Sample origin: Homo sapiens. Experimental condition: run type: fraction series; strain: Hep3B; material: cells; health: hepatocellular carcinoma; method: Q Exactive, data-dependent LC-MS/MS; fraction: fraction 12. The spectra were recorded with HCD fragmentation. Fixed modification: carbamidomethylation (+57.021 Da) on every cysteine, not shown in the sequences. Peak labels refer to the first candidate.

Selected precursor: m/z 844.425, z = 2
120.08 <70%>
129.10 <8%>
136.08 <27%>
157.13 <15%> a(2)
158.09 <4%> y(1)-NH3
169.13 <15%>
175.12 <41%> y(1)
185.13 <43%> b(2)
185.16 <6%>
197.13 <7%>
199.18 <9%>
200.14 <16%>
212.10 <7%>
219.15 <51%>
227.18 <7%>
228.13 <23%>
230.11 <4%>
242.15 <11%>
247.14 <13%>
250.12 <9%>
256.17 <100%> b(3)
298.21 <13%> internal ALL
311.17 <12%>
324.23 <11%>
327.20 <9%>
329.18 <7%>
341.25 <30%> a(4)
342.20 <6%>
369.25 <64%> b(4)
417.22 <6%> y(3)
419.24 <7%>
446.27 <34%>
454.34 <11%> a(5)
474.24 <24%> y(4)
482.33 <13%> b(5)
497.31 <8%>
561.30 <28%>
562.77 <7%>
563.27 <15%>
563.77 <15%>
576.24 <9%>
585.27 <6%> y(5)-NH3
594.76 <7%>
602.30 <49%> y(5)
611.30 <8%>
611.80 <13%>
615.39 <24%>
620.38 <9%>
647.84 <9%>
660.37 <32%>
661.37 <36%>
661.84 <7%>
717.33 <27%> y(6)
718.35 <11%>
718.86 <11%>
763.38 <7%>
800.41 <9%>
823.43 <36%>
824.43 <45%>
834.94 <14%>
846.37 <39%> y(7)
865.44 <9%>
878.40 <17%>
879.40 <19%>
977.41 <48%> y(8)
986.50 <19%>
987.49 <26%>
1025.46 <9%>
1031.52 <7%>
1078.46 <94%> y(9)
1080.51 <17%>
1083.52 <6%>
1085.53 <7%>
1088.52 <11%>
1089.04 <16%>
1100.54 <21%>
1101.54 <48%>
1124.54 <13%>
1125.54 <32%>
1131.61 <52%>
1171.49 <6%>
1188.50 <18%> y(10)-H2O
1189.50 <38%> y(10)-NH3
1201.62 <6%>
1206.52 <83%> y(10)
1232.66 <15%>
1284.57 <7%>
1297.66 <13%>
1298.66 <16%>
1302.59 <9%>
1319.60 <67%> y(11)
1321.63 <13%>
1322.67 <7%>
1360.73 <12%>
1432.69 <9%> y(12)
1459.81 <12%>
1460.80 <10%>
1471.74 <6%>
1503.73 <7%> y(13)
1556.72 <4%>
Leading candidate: IAALLQTMEDQGNQR (prob. 99%)
Modified residues: none
Formula: C69H118N22O25S
Bonds covered: 12 of 14
Precursor neutral mass: 1686.835 Da